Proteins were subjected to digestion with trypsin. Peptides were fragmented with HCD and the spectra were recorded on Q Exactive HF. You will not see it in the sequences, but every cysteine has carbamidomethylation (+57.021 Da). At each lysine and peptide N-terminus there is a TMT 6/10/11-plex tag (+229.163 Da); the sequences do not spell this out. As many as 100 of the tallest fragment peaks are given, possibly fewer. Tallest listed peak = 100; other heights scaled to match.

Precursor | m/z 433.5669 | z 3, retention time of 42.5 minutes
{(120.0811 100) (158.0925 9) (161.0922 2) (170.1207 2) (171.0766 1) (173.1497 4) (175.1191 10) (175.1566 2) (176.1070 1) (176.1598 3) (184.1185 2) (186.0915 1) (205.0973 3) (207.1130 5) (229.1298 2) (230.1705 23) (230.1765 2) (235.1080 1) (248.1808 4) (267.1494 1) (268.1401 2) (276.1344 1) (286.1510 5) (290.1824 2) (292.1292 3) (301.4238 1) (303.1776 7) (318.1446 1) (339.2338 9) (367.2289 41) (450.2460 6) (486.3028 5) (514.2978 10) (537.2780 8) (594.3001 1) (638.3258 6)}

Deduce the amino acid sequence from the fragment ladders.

The precursor appears at m/z 433.5669 with charge 3+; its neutral mass is 1297.679 Da.

y ladder, read from the C-terminal end, beginning with water plus a proton (19.018):
y1 175.1191: +156.1013 = R
y ion 303.1776: +128.0585 = a gap that may be Q, or A + G (this step gives no order)
y ion 450.2460: +147.0684 = F
y ion 537.2780: +87.0320 = S
y ion 638.3258: +101.0478 = T
Step from the last y ion to MH+: 660.36 = an open gap

b ladder, starting at 1.007 for a proton, read from the N-terminus:
b1 367.2289: +366.2216 = H with the terminal +229.16
b2 514.2978: +147.0689 = F

From b 514.2978, y 638.3258 and the neutral mass: 147.07 = F

The steps fix HFFTSF{128.0585}R, where a mass stands for residues that they leave open.

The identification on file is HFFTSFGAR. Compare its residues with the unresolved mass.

128.0585: GA, 128.059 by calculation
The peptide's calculated mass is 1297.677 Da.

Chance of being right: 99%
Peaks accounted for:
imm. F: 120.0811
y1-NH3: 158.0925
y1: 175.1191
b1²⁺: 184.1185
internal FG: 205.0973
internal SF-CO: 207.1130
y2-NH3: 229.1298
tag ion: 230.1705
internal SF: 235.1080
internal FGA: 276.1344
y3-NH3: 286.1510
internal SFG: 292.1292
y3: 303.1776
a1: 339.2338
b1: 367.2289
y4: 450.2460
a2: 486.3028
b2: 514.2978
y5: 537.2780
y6: 638.3258